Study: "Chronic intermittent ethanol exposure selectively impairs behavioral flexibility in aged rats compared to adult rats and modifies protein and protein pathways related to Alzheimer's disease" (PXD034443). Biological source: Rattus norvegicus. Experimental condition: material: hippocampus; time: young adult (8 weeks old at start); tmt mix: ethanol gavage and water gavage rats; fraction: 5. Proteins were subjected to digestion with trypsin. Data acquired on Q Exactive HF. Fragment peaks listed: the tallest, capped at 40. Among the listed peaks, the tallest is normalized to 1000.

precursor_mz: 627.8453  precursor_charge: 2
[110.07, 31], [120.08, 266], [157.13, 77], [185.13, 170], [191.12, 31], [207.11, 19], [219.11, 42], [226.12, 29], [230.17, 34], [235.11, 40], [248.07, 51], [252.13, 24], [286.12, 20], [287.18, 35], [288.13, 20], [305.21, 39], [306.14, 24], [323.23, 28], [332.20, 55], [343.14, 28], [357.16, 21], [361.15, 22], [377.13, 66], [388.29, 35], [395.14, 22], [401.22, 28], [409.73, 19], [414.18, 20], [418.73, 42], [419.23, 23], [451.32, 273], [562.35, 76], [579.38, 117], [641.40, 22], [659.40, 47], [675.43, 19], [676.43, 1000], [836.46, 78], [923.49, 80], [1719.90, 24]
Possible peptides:
1. IAFSC(+57.02)PQK(+304.21) [almost certain]
Formula: C50[13C]7H92N12[15N]2O15S
Explained intensity: 88%
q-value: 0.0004
Observed mass: 1253.676 Da
Assigned peaks:
[110.07, 31] ?, [120.08, 266] imm(F), [157.13, 77] a2+, [185.13, 170] b2+, [191.12, 31] internal AF-CO, [207.11, 19] internal FS-CO, [219.11, 42] internal AF, [226.12, 29] internal PQ, [230.17, 34] ?, [235.11, 40] internal FS, [248.07, 51] internal SC(+57.02), [252.13, 24] ?, [286.12, 20] ?, [287.18, 35] ?, [288.13, 20] internal AFS-H2O, [305.21, 39] cleaved tag, [306.14, 24] internal AFS, [323.23, 28] ?, [332.20, 55] b3+, [343.14, 28] ?, [357.16, 21] ?, [361.15, 22] ?, [377.13, 66] internal FSC(+57.02)-H2O, [388.29, 35] ?, [395.14, 22] internal FSC(+57.02), [401.22, 28] b4-H2O+, [409.73, 19] ?, [414.18, 20] ?, [418.73, 42] y4++, [419.23, 23] b4+, [451.32, 273] y1+, [562.35, 76] y2-NH3+, [579.38, 117] y2+, [641.40, 22] ?, [659.40, 47] y3-NH3+, [675.43, 19] ?, [676.43, 1000] y3+, [836.46, 78] y4+, [923.49, 80] y5+, [1719.90, 24] ?